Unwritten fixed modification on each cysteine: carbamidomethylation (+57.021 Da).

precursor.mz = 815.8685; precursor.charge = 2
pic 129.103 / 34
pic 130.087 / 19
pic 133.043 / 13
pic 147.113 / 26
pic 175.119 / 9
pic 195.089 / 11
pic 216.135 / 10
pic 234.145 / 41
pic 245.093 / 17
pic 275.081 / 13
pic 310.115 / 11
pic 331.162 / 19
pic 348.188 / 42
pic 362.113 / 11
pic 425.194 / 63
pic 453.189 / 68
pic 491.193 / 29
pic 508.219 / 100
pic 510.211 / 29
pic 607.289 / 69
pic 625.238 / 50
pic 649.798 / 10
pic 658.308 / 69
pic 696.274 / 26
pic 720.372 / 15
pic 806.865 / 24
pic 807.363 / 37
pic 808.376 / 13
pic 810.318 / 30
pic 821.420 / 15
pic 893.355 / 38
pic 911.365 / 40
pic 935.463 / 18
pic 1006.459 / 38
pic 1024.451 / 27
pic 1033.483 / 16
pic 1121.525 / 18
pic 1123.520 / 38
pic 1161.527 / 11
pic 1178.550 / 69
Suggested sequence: FN[Ammonia-loss]AHGDANTIVCNSK
Assignment confidence: leaning
Peaks accounted for: [(147.11, "y1"), (234.15, "y2"), (348.19, "y3"), (508.22, "y4"), (607.29, "y5"), (720.37, "y6"), (821.42, "y7"), (935.46, "y8"), (1121.53, "y10"), (1178.55, "y11"), (658.31, "y12^2"), (245.09, "b2"), (453.19, "b4"), (510.21, "b5"), (625.24, "b6"), (696.27, "b7"), (810.32, "b8"), (911.37, "b9"), (1024.45, "b10"), (1123.52, "b11"), (129.10, "y1-H2O"), (130.09, "y1-NH3"), (216.14, "y2-H2O"), (331.16, "y3-NH3"), (491.19, "y4-NH3"), (1161.53, "y11-NH3"), (649.80, "y12-NH3^2"), (893.36, "b9-H2O"), (425.19, "a4"), (806.87, "prec-H2O^2"), (807.36, "prec-NH3^2"), (195.09, "int. HG"), (275.08, "int. CN"), (310.12, "int. HGD"), (362.11, "int. CNS"), (133.04, "imm C(cam)")]

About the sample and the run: The biological material was derived from Homo sapiens. Experimental condition: treatment: vehicle (DMSO); time: 7 h; method: label-free. The proteins were cleaved with trypsin. Fragmentation | HCD.